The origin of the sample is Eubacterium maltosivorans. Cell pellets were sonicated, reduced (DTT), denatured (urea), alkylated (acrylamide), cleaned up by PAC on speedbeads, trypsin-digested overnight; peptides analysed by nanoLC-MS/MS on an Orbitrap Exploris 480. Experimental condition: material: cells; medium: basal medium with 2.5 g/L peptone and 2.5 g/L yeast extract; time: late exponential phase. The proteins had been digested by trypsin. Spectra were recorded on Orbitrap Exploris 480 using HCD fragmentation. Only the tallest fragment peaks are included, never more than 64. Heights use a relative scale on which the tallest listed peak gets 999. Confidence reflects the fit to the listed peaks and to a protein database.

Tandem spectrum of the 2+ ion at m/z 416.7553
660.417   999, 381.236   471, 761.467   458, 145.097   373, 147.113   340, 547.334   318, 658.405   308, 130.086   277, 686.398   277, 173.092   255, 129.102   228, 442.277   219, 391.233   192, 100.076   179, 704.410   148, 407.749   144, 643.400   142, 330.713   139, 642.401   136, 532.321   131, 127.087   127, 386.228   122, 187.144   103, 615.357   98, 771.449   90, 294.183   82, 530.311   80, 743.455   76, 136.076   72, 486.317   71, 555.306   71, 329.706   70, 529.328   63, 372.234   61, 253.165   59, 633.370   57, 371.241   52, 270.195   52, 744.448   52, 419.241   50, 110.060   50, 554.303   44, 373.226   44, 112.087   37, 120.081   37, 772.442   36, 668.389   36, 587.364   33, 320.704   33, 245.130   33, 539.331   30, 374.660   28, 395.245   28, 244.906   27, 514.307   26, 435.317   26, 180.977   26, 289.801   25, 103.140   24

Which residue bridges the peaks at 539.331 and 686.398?
The gap amounts to 147.067; the matching residue is phenylalanine (F) at residue mass 147.068.

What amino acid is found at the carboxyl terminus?
That is lysine (K).

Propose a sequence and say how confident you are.
ATIRPFK
Estimated confidence: secure
Next best: none close

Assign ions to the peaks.
660.417 is y5+ | 381.236 is y6++ | 761.467 is y6+ | 145.097 is a2+ | 147.113 is y1+ | 547.334 is y4+ | 658.405 is a6+ | 130.086 is y1-NH3+ | 686.398 is b6+ | 173.092 is b2+ | 129.102 is y1-H2O+ | 442.277 is b4+ | 391.233 is y3+ | 407.749 is prec-H2O++ | 330.713 is y5++ | 294.183 is y2+ | 530.311 is y4-NH3+ | 743.455 is y6-H2O+ | 372.234 is y6-H2O++ | 371.241 is int TIR | 373.226 is y3-H2O+ | 112.087 is R-NH3 immonium | 120.081 is F immonium | 668.389 is b6-H2O+ | 245.130 is int PF | 539.331 is b5+

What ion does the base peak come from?
The identity of the m/z 660.417 peak is y5+: the last 5 residues (IRPFK), charge 1+.

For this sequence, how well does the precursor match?
m/z (calc) = 416.7556; error = -0.8 ppm.